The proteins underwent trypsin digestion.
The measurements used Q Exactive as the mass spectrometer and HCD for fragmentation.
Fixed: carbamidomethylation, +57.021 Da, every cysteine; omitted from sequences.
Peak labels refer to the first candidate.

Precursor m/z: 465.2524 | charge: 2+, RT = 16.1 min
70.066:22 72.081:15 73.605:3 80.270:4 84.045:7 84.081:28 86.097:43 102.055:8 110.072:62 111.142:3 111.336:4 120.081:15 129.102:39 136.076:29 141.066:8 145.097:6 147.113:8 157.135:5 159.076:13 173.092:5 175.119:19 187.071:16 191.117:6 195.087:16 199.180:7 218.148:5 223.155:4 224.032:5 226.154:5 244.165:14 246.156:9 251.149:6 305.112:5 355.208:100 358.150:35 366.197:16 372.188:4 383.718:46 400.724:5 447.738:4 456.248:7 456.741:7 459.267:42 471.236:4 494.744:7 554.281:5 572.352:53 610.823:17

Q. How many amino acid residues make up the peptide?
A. Its length is 8 residues.

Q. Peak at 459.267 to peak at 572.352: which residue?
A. The gap comes to 113.085. The residue that fits is leucine or isoleucine (L/I), residue mass 113.084.

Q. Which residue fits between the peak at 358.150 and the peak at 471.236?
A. Gap 113.086: leucine or isoleucine (L/I), residue mass 113.084.

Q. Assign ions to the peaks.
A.
- imm(V), 72.081
- imm(L/I), 86.097
- imm(H), 110.072
- imm(Y), 136.076
- y1, 175.119
- internal GH, 195.087
- internal HL-CO, 223.155
- y2, 246.156
- internal HL, 251.149
- y6++, 355.208
- b3, 358.150
- y7++, 383.718
- p-H2O++, 456.248
- p-NH3++, 456.741
- y4, 459.267
- b4, 471.236
- y5, 572.352

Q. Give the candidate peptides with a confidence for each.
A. YGHLNVAR [near certain, 99%]

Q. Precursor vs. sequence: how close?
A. The theoretical m/z is 465.2512, which gives an error of +2.5 ppm.

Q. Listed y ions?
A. y1, y2, y4, y5, y6 and y7.

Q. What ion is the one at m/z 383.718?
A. The peak at m/z 383.718 is the ion y7++, which here means the last 7 residues (GHLNVAR), charge 2+.

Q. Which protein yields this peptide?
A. Ankyrin (PSYICH_LOCUS1177, A0A9P0G6T4), residues 549 to 556.